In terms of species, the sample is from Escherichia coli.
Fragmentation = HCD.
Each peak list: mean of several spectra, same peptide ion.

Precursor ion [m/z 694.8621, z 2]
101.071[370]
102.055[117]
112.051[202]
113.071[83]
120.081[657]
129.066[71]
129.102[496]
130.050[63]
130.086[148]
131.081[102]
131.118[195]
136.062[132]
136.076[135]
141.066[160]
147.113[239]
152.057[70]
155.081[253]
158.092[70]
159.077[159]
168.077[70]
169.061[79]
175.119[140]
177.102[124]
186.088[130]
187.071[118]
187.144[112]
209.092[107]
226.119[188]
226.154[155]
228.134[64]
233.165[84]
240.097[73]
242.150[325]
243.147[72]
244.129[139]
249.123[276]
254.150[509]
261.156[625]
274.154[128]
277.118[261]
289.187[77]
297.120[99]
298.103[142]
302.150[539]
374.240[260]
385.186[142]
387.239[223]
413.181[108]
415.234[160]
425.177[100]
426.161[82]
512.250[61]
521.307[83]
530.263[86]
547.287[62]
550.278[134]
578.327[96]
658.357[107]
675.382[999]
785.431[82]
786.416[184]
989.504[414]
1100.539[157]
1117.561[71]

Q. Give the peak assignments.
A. {"y1": 147.11, "y2": 261.16, "y3": 374.24, "y4": 521.31, "y5": 578.33, "y6": 675.38, "y9": 989.50, "y10": 1117.56, "b2": 159.08, "y1-H2O": 129.10, "y1-NH3": 130.09, "y2-H2O": 243.15, "y2-NH3": 244.13, "y6-NH3": 658.36, "y7-NH3": 786.42, "y10-NH3": 1100.54, "y10-H2O(2+)": 550.28, "b2-H2O": 141.07, "b3-H2O": 254.15, "a2": 131.08, "int(PG)": 155.08, "int(QG-CO)": 158.09, "int(GE-H2O)": 169.06, "int(QG)": 186.09, "int(GE)": 187.07, "int(QP)": 226.12, "int(IN)": 228.13, "int(IQ)": 242.15, "int(PGF)": 302.15, "int(PGFI)": 415.23, "imm(Q)": 101.07, "imm(E)": 102.06, "imm(F)": 120.08}

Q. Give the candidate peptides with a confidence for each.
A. GTIQGEQPGFINK (0.99)